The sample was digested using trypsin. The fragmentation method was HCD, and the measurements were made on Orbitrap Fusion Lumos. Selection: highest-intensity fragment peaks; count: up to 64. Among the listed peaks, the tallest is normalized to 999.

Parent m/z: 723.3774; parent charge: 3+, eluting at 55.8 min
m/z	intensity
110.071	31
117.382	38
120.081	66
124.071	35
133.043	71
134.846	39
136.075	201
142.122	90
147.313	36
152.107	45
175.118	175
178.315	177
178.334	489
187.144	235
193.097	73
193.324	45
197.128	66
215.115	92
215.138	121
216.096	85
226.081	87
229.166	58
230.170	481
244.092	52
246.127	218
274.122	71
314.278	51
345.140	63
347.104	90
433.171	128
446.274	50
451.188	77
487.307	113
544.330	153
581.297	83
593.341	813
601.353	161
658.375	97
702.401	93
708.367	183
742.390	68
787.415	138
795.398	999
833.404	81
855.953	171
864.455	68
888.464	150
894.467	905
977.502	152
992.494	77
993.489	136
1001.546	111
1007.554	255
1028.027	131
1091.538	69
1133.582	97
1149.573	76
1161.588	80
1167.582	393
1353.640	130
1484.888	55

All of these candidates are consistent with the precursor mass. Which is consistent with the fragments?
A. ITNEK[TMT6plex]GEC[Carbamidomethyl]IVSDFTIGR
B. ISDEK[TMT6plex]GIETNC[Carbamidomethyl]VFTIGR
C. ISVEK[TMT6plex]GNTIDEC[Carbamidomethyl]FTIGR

A
Ion types: b and y; matched: 16 for A, 4 for B and 4 for C.

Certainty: 99%
Interpreted peaks:
- 120.081: immonium F
- 133.043: immonium C(cam)
- 175.118: y1
- 187.144: a2
- 197.128: b2-H2O
- 215.115: y2-NH3
- 215.138: b2
- 216.096: internal-TN
- 226.081: internal-NE-H2O
- 230.170: intact tag
- 244.092: internal-NE
- 246.127: internal-C[Carbamidomethyl]I-CO
- 274.122: internal-C[Carbamidomethyl]I
- 345.140: internal-TNE
- 347.104: internal-GEC[Carbamidomethyl]
- 446.274: y4
- 487.307: internal-EK[TMT6plex]
- 544.330: internal-EK[TMT6plex]G
- 581.297: b8(2+)
- 593.341: y5
- 601.353: internal-NEK[TMT6plex]
- 658.375: internal-NEK[TMT6plex]G
- 702.401: internal-TNEK[TMT6plex]
- 708.367: y6
- 795.398: y7
- 855.953: y13(2+)
- 894.467: y8
- 977.502: y15(2+)
- 1001.546: b7
- 1007.554: y9
- 1028.027: y16(2+)
- 1133.582: a8
- 1149.573: y10-H2O
- 1161.588: b8
- 1167.582: y10
- 1353.640: y12